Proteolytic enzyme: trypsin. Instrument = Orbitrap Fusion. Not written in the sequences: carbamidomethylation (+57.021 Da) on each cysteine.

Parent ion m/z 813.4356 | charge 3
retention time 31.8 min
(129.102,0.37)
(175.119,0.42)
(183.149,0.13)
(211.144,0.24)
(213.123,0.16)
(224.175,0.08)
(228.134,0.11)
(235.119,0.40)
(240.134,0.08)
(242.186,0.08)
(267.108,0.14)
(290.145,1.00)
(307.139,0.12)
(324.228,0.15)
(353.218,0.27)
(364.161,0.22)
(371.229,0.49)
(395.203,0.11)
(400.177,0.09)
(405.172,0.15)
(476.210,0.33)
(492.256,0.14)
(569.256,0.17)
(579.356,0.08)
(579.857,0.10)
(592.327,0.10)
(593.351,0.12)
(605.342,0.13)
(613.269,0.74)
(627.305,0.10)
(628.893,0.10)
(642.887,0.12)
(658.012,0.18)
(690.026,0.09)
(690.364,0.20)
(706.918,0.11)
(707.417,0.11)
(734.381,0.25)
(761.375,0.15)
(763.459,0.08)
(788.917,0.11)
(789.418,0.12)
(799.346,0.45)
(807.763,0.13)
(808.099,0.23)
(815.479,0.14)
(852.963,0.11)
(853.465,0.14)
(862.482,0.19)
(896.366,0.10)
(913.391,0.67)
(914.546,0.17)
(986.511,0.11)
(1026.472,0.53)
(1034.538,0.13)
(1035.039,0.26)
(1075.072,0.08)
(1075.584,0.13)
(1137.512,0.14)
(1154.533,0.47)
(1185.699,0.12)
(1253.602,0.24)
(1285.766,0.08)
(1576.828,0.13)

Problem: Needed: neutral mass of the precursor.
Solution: Applying (m/z − 1.00728) × 3 yields 2437.285 Da.

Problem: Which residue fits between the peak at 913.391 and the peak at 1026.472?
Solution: The difference is 113.081, which corresponds to leucine or isoleucine (L/I), residue mass 113.084.

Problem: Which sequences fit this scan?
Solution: KLEPHEKPLLVQLNWHADDR
Estimated confidence: confident
Competing matches: none

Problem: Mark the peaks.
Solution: 175.119 -> y1 | 183.149 -> internal-PL-CO | 211.144 -> internal-PL | 224.175 -> b2-H2O | 228.134 -> internal-VQ | 235.119 -> internal-PH | 242.186 -> b2 | 267.108 -> internal-HE | 290.145 -> y2 | 307.139 -> y5++ | 324.228 -> internal-PLL | 353.218 -> b3-H2O | 364.161 -> internal-EPH | 371.229 -> b3 | 395.203 -> internal-HEK | 400.177 -> y6++ | 405.172 -> y3 | 476.210 -> y4 | 492.256 -> internal-PHEK | 569.256 -> y9-NH3++ | 593.351 -> b10++ | 605.342 -> b5 | 613.269 -> y5 | 627.305 -> y10++ | 642.887 -> b11++ | 690.026 -> y17+++ | 690.364 -> y17+++ isotope | 706.918 -> b12++ | 707.417 -> b12++ isotope | 734.381 -> b6 | 763.459 -> b13++ | 788.917 -> y13++ | 789.418 -> y13++ isotope | 799.346 -> y6 | 807.763 -> prec-NH3+++ | 808.099 -> prec-NH3+++ isotope | 852.963 -> y14++ | 853.465 -> y14++ isotope | 862.482 -> b7 | 896.366 -> y7-NH3 | 913.391 -> y7 | 1026.472 -> y8 | 1034.538 -> y17++ | 1035.039 -> y17++ isotope | 1075.072 -> b18++ | 1075.584 -> b18++ isotope | 1137.512 -> y9-NH3 | 1154.533 -> y9 | 1185.699 -> b10 | 1253.602 -> y10 | 1576.828 -> y13